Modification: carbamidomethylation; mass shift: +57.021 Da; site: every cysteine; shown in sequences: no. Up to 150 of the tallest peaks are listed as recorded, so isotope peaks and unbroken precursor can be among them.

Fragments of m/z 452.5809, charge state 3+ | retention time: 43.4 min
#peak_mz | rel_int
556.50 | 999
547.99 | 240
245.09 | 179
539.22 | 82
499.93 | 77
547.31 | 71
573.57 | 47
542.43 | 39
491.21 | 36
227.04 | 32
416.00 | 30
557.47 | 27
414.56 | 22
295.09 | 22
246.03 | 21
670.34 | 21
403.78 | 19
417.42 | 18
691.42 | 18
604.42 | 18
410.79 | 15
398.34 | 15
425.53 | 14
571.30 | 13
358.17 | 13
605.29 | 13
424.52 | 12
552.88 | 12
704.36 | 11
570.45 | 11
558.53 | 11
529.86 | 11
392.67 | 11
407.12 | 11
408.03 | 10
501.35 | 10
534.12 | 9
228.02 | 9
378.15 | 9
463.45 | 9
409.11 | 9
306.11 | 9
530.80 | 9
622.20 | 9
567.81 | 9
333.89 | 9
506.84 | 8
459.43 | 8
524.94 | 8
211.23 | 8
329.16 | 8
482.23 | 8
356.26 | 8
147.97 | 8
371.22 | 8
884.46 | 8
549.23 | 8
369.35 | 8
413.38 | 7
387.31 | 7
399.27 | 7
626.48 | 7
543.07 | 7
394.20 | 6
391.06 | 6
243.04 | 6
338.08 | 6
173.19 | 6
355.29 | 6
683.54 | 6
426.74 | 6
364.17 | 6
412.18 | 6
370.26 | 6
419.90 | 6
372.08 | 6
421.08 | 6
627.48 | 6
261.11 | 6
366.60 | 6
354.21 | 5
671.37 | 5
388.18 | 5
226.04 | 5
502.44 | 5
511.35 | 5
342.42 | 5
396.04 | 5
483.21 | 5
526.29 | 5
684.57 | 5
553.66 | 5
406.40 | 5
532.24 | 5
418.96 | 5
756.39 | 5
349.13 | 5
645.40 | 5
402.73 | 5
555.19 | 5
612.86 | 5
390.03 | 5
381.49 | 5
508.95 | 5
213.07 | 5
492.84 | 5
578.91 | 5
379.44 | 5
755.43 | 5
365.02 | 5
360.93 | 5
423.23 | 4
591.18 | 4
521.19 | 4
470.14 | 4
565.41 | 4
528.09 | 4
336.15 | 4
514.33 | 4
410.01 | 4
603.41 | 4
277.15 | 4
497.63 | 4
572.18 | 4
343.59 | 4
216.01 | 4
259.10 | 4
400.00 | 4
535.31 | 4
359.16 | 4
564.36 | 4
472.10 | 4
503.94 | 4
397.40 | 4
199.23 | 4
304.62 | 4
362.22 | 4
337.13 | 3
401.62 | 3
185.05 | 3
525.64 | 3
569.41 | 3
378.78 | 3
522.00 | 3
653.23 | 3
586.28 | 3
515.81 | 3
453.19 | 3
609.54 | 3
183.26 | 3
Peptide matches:
#1 ARTLKNQGELPE (prob. 0.90)
Precursor mass error: +0.3 ppm
Protein's organism: Schizosaccharomyces pombe
Observed mass: 1354.721 Da
Annotation: 227.04: y2-18; 245.09: y2; 499.93: b9^2+; 542.43: a5; 547.31: b10-18^2+; 556.50: b10^2+

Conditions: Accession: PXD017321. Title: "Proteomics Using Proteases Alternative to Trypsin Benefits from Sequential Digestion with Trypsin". The sample originates from Schizosaccharomyces pombe OY26. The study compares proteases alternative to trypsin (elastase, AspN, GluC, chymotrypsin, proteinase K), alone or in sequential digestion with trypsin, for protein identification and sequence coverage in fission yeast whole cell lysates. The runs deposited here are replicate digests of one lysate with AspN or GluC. Recorded for this sample: strain: oy26; material: whole cell lysate; extract: in-gel digest with GluC. Protease: Glu-C. The instrument in this experiment was LTQ Orbitrap Elite; ions were fragmented by CID. Fragment masses are of low resolution, good to about 0.5 m/z.